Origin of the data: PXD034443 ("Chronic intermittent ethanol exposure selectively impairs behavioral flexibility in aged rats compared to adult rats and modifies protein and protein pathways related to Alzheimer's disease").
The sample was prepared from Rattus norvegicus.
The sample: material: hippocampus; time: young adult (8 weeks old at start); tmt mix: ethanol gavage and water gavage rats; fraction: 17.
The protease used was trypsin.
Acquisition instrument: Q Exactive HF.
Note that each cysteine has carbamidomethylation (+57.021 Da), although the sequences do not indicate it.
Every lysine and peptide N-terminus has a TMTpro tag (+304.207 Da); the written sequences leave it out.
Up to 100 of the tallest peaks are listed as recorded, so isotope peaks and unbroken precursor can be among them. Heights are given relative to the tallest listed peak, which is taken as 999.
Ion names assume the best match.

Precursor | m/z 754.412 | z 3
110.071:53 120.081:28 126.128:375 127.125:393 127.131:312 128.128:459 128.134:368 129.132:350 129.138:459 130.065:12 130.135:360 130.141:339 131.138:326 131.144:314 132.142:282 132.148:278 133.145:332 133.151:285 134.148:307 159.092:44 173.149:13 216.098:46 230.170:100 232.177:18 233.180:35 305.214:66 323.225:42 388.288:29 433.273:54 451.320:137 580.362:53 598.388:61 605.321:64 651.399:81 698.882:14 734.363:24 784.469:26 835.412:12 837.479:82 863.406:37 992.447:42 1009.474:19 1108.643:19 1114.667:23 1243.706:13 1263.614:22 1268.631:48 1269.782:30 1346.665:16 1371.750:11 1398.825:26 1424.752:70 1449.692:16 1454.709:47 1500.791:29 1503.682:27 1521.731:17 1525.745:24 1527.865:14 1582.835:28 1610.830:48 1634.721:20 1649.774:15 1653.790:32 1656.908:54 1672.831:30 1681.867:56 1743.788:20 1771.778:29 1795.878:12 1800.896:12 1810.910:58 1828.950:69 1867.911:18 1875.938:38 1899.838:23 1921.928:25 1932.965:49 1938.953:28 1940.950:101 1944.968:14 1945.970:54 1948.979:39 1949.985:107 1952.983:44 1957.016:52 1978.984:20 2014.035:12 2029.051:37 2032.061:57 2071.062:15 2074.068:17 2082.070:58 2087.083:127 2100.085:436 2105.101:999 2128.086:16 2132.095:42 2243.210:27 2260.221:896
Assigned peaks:
ion	m/z
y1	451.320
y2	580.362
y3	651.399
y4	837.479
y5	1269.782
y6	1398.825
y7	1527.865
y8	1656.908
y10	1828.950
b1	433.273
b3	605.321
b4	734.363
b5	863.406
b6	992.447
b7	1424.752
b8	1610.830
b9	1681.867
b10	1810.910
a5	835.412
a8	1582.835
immonium W	159.092
tag ion	305.214
reporter	126.128
reporter	127.125
reporter	127.131
reporter	128.128
reporter	128.134
reporter	129.132
reporter	129.138
reporter	130.135
reporter	130.141
reporter	131.138
reporter	131.144
reporter	132.142
reporter	132.148
reporter	133.145
reporter	133.151
reporter	134.148
Hits:
#1 QGDEEEKWAEK | 0.99
Modified residues: only the fixed ones | Intensity explained: 61% | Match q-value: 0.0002 | Neutral mass: 2260.214 Da | Order not shown by the fragments: G2-D3
Probable co-eluting peptide: SQLECHSDQNMHQAEEWFK (4+, m/z 753.86): y2 598.388, y3 784.469, b10 1503.682, b11 1634.721, b12 1771.778, b13 1899.838